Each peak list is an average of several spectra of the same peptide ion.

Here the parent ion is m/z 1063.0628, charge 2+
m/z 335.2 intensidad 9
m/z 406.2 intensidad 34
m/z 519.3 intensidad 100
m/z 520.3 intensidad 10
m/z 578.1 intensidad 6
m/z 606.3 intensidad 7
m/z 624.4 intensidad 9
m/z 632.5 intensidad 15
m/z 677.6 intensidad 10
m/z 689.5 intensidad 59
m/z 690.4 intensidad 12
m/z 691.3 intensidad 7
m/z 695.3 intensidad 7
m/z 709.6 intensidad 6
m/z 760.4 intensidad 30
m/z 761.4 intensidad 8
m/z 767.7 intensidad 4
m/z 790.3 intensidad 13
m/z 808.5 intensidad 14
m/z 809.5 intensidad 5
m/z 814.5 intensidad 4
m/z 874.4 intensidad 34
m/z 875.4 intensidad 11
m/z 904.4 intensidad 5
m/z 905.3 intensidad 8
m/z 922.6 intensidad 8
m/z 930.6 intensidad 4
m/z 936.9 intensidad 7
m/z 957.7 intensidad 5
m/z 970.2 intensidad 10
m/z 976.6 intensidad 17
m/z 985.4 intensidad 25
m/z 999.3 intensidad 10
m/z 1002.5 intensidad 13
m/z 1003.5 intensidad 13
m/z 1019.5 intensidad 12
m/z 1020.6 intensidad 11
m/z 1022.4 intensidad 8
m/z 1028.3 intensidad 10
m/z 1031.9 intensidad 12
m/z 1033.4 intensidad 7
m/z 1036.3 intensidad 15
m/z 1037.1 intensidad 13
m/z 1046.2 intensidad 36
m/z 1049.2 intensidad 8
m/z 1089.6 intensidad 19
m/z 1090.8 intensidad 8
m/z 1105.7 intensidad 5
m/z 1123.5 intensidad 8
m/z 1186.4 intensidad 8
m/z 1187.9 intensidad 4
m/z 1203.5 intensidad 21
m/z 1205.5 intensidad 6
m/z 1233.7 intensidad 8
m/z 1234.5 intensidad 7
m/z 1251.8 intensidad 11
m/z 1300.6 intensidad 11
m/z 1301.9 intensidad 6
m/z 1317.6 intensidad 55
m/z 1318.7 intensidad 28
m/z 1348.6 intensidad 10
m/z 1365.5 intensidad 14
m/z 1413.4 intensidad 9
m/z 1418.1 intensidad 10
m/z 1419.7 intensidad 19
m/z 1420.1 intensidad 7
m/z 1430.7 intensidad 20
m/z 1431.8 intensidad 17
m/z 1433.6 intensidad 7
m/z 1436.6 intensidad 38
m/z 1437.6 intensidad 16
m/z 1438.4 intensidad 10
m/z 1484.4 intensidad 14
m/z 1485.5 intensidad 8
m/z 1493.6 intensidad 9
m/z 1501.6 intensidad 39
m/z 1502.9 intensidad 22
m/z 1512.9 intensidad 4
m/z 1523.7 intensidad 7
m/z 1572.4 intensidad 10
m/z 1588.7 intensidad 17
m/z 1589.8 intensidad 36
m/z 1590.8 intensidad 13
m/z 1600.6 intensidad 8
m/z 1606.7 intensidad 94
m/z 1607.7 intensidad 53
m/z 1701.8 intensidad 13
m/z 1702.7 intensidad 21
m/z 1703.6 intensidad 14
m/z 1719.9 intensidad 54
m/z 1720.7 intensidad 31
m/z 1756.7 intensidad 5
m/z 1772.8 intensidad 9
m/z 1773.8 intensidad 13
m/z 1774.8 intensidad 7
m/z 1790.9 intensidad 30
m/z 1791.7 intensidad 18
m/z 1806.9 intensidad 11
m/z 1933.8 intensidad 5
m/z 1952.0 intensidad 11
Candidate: GVPVATVAINNSQNAGILAC(cam)R (0.99)
Modified residues: carbamidomethylation on C20; Formula: C89H153N29O29S; Share of listed intensity explained: 71%; Protein's organism: Schizosaccharomyces pombe; Order not shown by the fragments: G1-V4, C20-R21
Ion assignments: y2 or b4-H2O at 335.2, y3 at 406.2, y4 at 519.3, y4 13C at 520.3, b7-H2O at 606.3, b7 at 624.4, y5 at 632.5, y6 at 689.5, y6 13C at 690.4, b8 at 695.3, y7 at 760.4, y7 13C at 761.4, b9-H2O at 790.3, b9 at 808.5, b9 13C at 809.5, y8 at 874.4, y8 13C at 875.4, b10-H2O at 904.4, b10 at 922.6, y9-NH3 or y19²⁺ at 985.4, y9 at 1002.5, b11-NH3 at 1019.5, y10 at 1089.6, b12-H2O at 1105.7, b12 at 1123.5, y11-NH3 at 1186.4, y11 at 1203.5, b13-H2O at 1233.7, b13 at 1251.8, y12-NH3 at 1300.6, y12 at 1317.6, y12 13C at 1318.7, b14-NH3 at 1348.6, b14 at 1365.5, b15-NH3 at 1419.7, y13 at 1430.7, y13 13C at 1431.8, b15 at 1436.6, b15 13C at 1437.6, b16 at 1493.6, y14 at 1501.6, b17-H2O at 1588.7, b17-NH3 at 1589.8, b17-NH3 13C at 1590.8, y15 at 1600.6, b17 at 1606.7, b17 13C at 1607.7, y16 at 1701.8, b18 at 1719.9, y17 at 1772.8, b19-NH3 at 1773.8, b19-NH3 13C at 1774.8, b19 at 1790.9, b20-NH3 at 1933.8, y19-NH3 at 1952.0

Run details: Sample species: Schizosaccharomyces pombe. The fragmentation method was CID. MS2 resolution: low (0.5 m/z tolerance).